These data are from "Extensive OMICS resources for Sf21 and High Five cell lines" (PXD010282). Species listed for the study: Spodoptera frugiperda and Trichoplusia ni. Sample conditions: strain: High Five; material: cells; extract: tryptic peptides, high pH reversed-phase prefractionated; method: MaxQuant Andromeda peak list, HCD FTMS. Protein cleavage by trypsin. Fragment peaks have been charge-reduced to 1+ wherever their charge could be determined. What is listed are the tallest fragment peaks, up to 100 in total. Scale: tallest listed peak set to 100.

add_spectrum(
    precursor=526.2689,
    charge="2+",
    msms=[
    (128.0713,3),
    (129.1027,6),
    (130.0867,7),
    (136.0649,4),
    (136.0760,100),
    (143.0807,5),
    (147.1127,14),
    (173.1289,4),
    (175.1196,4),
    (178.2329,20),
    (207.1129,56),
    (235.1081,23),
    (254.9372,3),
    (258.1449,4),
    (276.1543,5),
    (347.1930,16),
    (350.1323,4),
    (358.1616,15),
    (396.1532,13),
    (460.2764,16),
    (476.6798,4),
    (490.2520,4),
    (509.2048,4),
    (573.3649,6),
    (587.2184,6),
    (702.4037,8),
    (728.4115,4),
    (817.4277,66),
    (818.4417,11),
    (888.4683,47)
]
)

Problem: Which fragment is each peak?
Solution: 147.1127: y1 +K, 276.1543: y2 +E, 347.1930: y3 +A, 460.2764: y4 +L, 573.3649: y5 +L, 702.4037: y6 +E, 817.4277: y7 +D, 888.4683: y8 +A, 235.1081: b2 +YA, 350.1323: b3 +D, 129.1027: y1-H2O, 130.0867: y1-NH3, 258.1449: y2-H2O, 207.1129: a2, 358.1616: int(DEL), 136.0760: Imm-Y

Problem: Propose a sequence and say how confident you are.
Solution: {"YADELLAEK": "almost certain"}

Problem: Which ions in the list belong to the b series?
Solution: b2 and b3.

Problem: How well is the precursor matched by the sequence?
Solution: Expected m/z 526.2689; deviation -0.1 ppm.

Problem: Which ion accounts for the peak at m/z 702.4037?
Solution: The m/z 702.4037 peak is y6, meaning the last 6 residues (ELLAEK), charge 1+.